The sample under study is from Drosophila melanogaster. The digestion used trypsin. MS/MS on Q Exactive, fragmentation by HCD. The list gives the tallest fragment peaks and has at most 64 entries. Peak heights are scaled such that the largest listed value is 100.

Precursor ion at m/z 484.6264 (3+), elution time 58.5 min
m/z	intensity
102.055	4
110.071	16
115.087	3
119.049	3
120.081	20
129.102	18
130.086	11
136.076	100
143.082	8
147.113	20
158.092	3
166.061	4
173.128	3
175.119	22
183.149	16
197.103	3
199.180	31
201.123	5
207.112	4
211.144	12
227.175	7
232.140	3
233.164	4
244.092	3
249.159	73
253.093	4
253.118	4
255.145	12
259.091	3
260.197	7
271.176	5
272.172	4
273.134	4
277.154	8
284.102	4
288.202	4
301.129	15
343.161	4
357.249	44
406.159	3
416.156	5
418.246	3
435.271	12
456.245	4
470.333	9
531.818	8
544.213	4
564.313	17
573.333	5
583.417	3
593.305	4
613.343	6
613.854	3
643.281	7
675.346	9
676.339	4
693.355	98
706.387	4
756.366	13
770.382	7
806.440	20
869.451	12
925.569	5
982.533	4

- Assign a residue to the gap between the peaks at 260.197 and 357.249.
  The two peaks differ by 97.052; this matches proline (P), residue mass 97.053.

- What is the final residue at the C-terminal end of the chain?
  Lysine, K.

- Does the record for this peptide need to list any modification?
  Negative.

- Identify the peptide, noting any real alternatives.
  #1 LIYHDQVIIPLK 99%

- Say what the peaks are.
  H immonium 110.071, y1-H2O+ 129.102, y1-NH3+ 130.086, Y immonium 136.076, y1+ 147.113, a2+ 199.180, b2+ 227.175, b4-H2O++ 255.145, y2+ 260.197, int. DQV 343.161, y3+ 357.249, int. YHD 416.156, int. DQVI 456.245, y4+ 470.333, y9++ 531.818, int. YHDQ 544.213, y5+ 583.417, b6+ 770.382, b7+ 869.451, y8+ 925.569, b8+ 982.533

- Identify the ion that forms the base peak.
  Ion: Y immonium. m/z: 136.076. Corresponds to the immonium ion of tyrosine.

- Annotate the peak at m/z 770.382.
  For m/z 770.382, the assignment is b6+: the first 6 residues (LIYHDQ), charge 1+.

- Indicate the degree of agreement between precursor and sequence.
  The theoretical m/z is 484.6255, which gives an error of +1.8 ppm.